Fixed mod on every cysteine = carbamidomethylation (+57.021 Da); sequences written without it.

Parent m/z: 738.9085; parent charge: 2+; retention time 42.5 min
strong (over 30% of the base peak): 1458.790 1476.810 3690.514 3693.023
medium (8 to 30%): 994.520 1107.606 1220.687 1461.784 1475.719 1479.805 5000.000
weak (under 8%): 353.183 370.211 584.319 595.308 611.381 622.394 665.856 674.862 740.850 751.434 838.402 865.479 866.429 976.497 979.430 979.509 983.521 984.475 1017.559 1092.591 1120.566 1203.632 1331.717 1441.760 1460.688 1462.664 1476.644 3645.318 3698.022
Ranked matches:
  QQLLENEFSLKK [0.99]
Modifications: none; Calculated mass: 1475.7984 Da; Mass error: +2.7 ppm; Explained intensity: 41%; Backbone bonds with an ion: 7 of 11; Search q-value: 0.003; Neutral mass: 1475.802 Da
Explained peaks: 622.394 y5, 751.434 y6 +E, 865.479 y7 +N, 994.520 y8 +E, 1107.606 y9 +L, 1220.687 y10 +L, 370.211 b3 +QQL, 665.856 b11^2, 1331.717 y11-NH3, 353.183 b3-NH3, 595.308 b5-NH3, 838.402 b7-NH3, 984.475 b8-H2O, 1476.810 prec

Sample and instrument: The sample was sourced from Adineta vaga. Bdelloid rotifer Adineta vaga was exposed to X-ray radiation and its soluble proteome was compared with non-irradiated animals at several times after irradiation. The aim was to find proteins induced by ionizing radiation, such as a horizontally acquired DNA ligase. Recorded for this sample: material: whole animal soluble protein extract. Protein digestion was performed with trypsin. Instrument = timsTOF Pro.